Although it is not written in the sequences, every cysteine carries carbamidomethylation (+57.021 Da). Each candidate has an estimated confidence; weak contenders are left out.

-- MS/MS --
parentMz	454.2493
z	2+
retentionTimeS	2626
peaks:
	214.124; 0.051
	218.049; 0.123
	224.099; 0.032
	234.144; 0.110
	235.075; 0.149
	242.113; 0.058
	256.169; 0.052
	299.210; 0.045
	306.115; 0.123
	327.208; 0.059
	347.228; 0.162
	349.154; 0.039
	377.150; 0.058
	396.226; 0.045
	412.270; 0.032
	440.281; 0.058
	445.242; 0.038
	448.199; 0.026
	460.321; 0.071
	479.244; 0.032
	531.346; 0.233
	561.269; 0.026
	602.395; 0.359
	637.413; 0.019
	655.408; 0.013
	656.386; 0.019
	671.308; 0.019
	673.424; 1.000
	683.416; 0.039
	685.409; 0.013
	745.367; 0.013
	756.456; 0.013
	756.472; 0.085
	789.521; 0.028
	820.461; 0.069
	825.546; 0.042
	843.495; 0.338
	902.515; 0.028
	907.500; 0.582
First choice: SM(ox)AAALLSK
Certainty: firm, 99%
Modified residues: oxidation on M2; Elemental formula: C38H70N10O13S; Calculated mass: 906.4845 Da; Explained intensity: 59%; Bonds covered: 7 of 8; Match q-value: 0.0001
What each peak is:
234.144  y2
347.228  y3
460.321  y4
531.346  y5
602.395  y6
673.424  y7
820.461  y8
235.075  b2
306.115  b3
377.150  b4
561.269  b6
655.408  y7-H2O
656.386  y7-NH3
242.113  b3-CH4SO
349.154  a4
445.242  p-H2O++

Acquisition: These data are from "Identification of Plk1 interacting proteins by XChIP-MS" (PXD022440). Source organism: Xenopus laevis. Recorded for this sample: material: chromatin immunoprecipitate from sperm nuclei replicated in egg extract; extract: formaldehyde cross-linked chromatin immunoprecipitation, in-gel tryptic digest. Proteins were cut into peptides with trypsin. Instrument used: TripleTOF 4600.